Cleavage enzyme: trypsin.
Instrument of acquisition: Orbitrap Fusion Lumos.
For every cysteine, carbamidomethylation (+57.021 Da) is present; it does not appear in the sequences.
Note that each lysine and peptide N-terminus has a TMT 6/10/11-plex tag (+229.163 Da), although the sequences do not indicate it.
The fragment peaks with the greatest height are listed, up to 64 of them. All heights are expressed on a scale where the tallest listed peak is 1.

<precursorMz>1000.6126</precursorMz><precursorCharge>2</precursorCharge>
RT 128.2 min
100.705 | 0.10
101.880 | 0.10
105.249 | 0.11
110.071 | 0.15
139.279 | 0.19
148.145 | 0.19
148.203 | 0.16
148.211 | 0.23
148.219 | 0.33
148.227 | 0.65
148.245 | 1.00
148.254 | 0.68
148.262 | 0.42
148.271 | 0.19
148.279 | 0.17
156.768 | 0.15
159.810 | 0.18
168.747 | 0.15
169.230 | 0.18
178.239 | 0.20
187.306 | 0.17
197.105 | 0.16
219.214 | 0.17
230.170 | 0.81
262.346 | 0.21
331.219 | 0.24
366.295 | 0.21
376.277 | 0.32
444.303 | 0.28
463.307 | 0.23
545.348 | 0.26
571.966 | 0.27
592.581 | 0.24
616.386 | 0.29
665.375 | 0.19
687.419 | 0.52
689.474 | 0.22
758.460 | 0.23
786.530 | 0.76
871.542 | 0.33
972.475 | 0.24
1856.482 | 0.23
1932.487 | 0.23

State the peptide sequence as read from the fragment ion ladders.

Precursor neutral mass is 1999.211 Da (m/z 1000.6126, charge state 2+).

Start at 19.018 (water plus a proton) and follow the y series from the C-terminus:
y1 376.277: +357.259 = K(+229.16)
y2 463.307: +87.030 = S
y4 689.474: +226.167 = maybe L/I + L/I
y5 786.530: +97.056 = P
Final y -> MH+: 1213.69 = an unassigned stretch

b ladder as read from the N-terminus, with a proton (1.007) as the base:
b1 331.219: +330.212 = T with the terminal +229.16
b2 444.303: +113.084 = L/I
b3 545.348: +101.045 = T
b4 616.386: +71.038 = A
b5 687.419: +71.033 = A
b6 758.460: +71.041 = A
b7 871.542: +113.082 = L/I

Across the two ladders, b 871.542 to the complement of y 786.530: 343.15 = an unassigned stretch

That gives TLTAAAL{343.15}P{226.167}SK; these steps do not settle the rest. L = Leu or Ile.

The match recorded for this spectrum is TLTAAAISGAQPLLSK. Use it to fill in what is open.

SGAQ weighs 343.149, for the gap of 343.15.
LL weighs 226.168, for the gap of 226.167.
Peptide mass: 1999.208 Da (calculated).

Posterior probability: 99%
Ion assignments:
  230.170 cleaved tag
  331.219 b1+
  376.277 y1+
  444.303 b2+
  463.307 y2+
  545.348 b3+
  616.386 b4+
  687.419 b5+
  689.474 y4+
  758.460 b6+
  786.530 y5+
  871.542 b7+